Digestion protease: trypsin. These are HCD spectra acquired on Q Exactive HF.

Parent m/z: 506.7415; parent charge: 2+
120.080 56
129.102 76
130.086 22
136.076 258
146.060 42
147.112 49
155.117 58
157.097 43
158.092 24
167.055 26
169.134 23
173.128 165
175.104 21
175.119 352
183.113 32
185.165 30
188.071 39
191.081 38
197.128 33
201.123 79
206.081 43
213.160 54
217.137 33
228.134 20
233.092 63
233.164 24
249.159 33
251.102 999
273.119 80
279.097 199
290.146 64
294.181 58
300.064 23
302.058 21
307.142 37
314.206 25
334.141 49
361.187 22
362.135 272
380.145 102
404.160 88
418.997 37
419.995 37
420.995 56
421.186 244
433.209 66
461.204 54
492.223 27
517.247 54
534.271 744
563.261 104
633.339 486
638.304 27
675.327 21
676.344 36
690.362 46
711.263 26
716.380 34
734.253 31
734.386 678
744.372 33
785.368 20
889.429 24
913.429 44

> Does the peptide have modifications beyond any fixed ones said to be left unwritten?
The answer is no.

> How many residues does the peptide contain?
Its length is 8 residues.

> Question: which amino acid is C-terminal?
Arginine (R).

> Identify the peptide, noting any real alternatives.
DYTVIMDR
Match probability: 0.99

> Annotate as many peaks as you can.
175.119: y1, 290.146: y2, 421.186: y3, 534.271: y4, 633.339: y5, 734.386: y6, 279.097: b2, 380.145: b3, 158.092: y1-NH3, 273.119: y2-NH3, 404.160: y3-NH3, 517.247: y4-NH3, 716.380: y6-H2O, 362.135: b3-H2O, 461.204: b4-H2O, 251.102: a2, 173.128: internal TV-CO, 183.113: internal TV-H2O, 185.165: internal VI-CO, 201.123: internal TV, 213.160: internal VI, 314.206: internal TVI, 136.076: immonium Y

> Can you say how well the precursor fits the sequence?
The mass error is -1.1 ppm, as the calculated m/z is 506.7420.

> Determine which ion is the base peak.
m/z 251.102: a2, the first 2 residues (DY), charge 1+, minus CO.